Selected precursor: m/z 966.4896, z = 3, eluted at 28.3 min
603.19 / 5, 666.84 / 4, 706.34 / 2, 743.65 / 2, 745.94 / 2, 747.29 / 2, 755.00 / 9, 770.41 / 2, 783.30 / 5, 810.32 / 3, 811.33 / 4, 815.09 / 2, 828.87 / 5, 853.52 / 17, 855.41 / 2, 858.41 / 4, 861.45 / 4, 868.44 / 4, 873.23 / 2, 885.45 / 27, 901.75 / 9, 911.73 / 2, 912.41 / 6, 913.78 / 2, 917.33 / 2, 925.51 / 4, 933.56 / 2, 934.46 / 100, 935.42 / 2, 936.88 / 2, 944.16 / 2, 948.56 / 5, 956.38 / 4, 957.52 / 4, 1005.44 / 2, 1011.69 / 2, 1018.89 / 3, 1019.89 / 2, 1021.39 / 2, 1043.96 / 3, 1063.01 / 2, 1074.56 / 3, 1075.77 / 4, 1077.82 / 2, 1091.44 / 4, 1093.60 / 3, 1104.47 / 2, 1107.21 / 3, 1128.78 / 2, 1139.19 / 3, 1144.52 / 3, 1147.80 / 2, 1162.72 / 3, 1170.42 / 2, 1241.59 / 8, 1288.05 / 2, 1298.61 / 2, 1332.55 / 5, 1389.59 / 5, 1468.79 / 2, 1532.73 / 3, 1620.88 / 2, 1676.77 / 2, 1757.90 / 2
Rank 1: [TMT6plex]-GEP[Oxidation]GPQGHAGAQGPP[Oxidation]GPP[Oxidation]GINGSP[Oxidation]GGK[TMT6plex], weak, 45%; or [TMT6plex]-GEP[Oxidation]GPQGHAGAQGPP[Oxidation]GP[Oxidation]PGINGSP[Oxidation]GGK[TMT6plex], very weak, 25%
Observed mass: 2896.447 Da
Ions assigned under the best match: 755.00 = y14(2+), 828.87 = b16(2+), 1332.55 = b12, 1389.59 = b13, 811.33 = b6, 666.84 = b12(2+), 957.52 = y8-17, 956.38 = y8-18, 861.45 = y7, 1144.52 = y10, 1018.89 = b20(2+), 1043.96 = y21(2+), 1676.77 = y16-17, 747.29 = y6, 1298.61 = y12, 1005.44 = b8

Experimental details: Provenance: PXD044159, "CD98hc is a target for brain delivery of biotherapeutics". Sample source (organism): Homo sapiens. The digestion used trypsin. Recorded with CID fragmentation (instrument: Orbitrap Fusion). The fragment scans are low resolution (about ±0.5 m/z).